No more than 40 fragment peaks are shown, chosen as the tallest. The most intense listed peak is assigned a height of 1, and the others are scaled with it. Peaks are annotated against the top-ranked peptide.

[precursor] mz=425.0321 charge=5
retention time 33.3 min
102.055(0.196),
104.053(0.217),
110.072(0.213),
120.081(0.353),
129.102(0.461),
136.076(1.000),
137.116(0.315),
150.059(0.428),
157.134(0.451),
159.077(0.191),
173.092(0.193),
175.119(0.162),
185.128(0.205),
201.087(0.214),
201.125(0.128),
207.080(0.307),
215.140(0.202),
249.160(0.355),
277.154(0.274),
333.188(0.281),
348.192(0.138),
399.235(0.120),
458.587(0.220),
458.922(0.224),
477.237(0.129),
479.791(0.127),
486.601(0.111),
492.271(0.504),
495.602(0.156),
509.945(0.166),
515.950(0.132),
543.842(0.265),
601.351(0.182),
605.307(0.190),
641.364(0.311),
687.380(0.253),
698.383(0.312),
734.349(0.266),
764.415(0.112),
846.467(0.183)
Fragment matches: 175.12: y1 | 333.19: y3 | 479.79: y8²⁺ | 543.84: y9²⁺ | 601.35: y10²⁺ | 687.38: y12²⁺ | 458.59: y12³⁺ | 492.27: y13³⁺ | 515.95: y14³⁺ | 277.15: b2 | 348.19: b3 | 477.24: b4 | 764.42: y14-H2O²⁺ | 249.16: a2 | 157.13: int LA-CO | 159.08: int TG | 173.09: int AT | 185.13: int LA | 201.09: int AE | 102.06: immonium E | 136.08: immonium Y | 458.92: y12³⁺+i
Likeliest peptide: YLAEVATGDDKKRIIDSAR
Reliability: 99%
Other candidates: nothing close
Mods: none; Molecular formula: C91H153N27O31; Share of listed intensity explained: 57%; Backbone bonds with an ion: 11 of 18; Source protein: 14-3-3 protein sigma (SFN, P31947); Residues: 130-148; Measured neutral mass: 2120.124 Da

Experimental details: The sample comes from Homo sapiens. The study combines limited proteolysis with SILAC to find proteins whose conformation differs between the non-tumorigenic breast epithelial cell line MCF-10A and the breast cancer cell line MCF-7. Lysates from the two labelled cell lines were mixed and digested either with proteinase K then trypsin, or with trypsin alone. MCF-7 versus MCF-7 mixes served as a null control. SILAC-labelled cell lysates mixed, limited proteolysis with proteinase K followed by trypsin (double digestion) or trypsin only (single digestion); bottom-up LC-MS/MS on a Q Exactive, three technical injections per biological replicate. The sample: material: cell lysate; method: SILAC, Q Exactive; silac pair: MCF-10A vs MCF-7. The proteins were cleaved with trypsin. Fragmented by HCD.